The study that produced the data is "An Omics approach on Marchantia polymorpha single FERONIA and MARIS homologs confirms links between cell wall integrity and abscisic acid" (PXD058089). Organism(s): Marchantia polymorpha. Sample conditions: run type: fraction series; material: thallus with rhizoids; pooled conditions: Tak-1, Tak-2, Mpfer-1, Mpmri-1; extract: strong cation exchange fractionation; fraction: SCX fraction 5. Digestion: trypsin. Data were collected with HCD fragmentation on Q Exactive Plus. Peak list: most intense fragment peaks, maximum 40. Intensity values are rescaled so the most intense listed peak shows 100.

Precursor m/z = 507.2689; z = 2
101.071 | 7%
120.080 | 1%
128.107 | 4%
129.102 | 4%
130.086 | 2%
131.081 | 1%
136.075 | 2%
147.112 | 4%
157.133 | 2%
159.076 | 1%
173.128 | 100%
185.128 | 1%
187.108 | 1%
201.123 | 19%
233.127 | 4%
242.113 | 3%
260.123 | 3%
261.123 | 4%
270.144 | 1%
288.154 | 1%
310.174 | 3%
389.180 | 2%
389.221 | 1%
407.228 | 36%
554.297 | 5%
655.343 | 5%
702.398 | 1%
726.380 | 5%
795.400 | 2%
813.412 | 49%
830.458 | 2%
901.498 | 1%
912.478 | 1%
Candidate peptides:
  TVSATFPYK (confidence 0.99)
Modified residues: none
Formula: C48H72N10O14
Calculated monoisotopic mass: 1012.5229 Da
Error: +0.3 ppm
Share of listed intensity explained: 92%
Bond coverage: 8 of 8
Observed mass: 1012.523 Da
Peak labels: {"y1": 147.112, "y2": 310.174, "y3": 407.228, "y4": 554.297, "y5": 655.343, "y6": 726.380, "y7": 813.412, "y8": 912.478, "b2": 201.123, "b3": 288.154, "y1-H2O": 129.102, "y1-NH3": 130.086, "y7-H2O": 795.400, "b3-H2O": 270.144, "a2": 173.128, "internal SA-CO": 131.081, "internal SA": 159.076, "internal VS": 187.108, "internal PY-CO": 233.127, "internal SAT-H2O": 242.113, "internal SAT": 260.123, "internal PY": 261.123, "immonium F": 120.080, "immonium Y": 136.075}